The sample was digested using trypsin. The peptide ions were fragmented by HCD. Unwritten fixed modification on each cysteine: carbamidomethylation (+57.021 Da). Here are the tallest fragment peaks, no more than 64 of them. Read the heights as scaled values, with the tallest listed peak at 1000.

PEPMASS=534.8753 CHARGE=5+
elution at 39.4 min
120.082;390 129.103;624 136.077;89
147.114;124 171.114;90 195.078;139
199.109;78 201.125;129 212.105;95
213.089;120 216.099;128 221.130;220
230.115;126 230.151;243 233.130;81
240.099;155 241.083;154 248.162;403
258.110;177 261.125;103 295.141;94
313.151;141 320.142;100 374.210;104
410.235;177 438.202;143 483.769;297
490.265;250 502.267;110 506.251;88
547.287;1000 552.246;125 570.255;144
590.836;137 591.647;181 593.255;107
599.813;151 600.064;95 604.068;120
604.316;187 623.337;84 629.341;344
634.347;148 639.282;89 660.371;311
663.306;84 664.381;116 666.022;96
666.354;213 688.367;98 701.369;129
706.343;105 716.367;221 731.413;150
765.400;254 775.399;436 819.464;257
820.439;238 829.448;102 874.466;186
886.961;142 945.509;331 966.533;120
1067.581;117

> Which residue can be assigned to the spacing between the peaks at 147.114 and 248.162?
The two peaks differ by 101.048; this matches threonine (T), residue mass 101.048.

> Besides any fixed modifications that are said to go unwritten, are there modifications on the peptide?
No modification to report.

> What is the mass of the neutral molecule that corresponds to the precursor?
Mass (neutral) 2669.340 Da, computed as (m/z − 1.00728) × 5.

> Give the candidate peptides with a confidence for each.
QEPTNSQIDKSDFITFGKKEETK, 0.99

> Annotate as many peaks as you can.
- y1-H2O, 129.10
- y2, 248.16
- immonium F, 120.08
- y16^3+, 629.34
- y8^2+, 483.77
- y7, 819.46
- y13^2+, 765.40
- y2-H2O, 230.15
- y14-H2O^2+, 820.44
- y15^3+, 591.65
- y7^2+, 410.24
- b2, 258.11
- b2-H2O, 240.10
- b2-NH3, 241.08
- y5, 634.35
- b5, 570.26
- b4-H2O, 438.20
- y15^2+, 886.96
- int PTN, 313.15
- y10^2+, 590.84
- int TN, 216.10
- a2, 230.12
- b5-H2O, 552.25
- y1, 147.11
- y8, 966.53
- y9, 1067.58
- y14^2+, 829.45
- int PTN-H2O, 295.14
- int PT-CO, 171.11
- b6-H2O, 639.28
- y4, 506.25
- b12-H2O^2+, 663.31
- int PT, 199.11

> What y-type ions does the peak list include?
y1, y2, y4, y5, y7, y8, y9, y10, y13, y14, y15 and y16.